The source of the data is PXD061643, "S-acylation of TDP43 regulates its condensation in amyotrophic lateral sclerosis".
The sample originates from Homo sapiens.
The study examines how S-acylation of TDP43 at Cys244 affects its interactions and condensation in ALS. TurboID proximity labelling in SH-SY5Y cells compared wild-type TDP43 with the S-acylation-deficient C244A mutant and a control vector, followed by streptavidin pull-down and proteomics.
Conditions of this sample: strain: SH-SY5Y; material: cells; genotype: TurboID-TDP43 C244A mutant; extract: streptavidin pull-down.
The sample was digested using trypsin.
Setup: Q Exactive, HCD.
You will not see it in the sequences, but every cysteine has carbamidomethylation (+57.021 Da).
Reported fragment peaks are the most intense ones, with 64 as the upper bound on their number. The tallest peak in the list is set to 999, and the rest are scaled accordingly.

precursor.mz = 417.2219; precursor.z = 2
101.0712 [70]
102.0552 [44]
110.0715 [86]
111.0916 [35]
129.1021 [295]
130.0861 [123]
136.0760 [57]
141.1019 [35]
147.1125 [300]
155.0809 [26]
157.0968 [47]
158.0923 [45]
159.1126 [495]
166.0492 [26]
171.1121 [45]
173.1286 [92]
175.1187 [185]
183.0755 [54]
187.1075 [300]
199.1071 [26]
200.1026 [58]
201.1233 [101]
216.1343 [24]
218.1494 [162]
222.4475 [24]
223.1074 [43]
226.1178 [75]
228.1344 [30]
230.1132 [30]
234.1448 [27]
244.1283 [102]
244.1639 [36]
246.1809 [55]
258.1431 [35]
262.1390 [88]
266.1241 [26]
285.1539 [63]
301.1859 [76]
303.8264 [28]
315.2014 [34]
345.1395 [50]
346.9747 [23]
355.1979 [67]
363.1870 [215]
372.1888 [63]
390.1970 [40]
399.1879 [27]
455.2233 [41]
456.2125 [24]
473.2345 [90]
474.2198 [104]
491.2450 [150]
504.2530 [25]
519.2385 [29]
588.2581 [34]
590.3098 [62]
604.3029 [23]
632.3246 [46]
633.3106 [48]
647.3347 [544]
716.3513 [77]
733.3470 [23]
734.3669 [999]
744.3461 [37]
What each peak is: y1 147.1125, y2 262.1390, y3 390.1970, y5 590.3098, y6 647.3347, y7 734.3669, b2 187.1075, b3 244.1283, y1-H2O 129.1021, y1-NH3 130.0861, y3-H2O 372.1888, y7-H2O 716.3513, b3-H2O 226.1178, a2 159.1126, a3 216.1343, internal SI-CO 173.1286, internal SI 201.1233, internal GSI 258.1431, imm(Q) 101.0712
Best hit: VSGSIQDK, firm, 99%
Molecular formula: C34H60N10O14
Theoretical neutral mass: 832.4290 Da
Error: +0.2 ppm
Explained intensity: 61%
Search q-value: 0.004
Protein match: Inosine-5'-monophosphate dehydrogenase 1 (IMPDH1, P20839)
Protein's organism: Homo sapiens
Neutral mass: 832.429 Da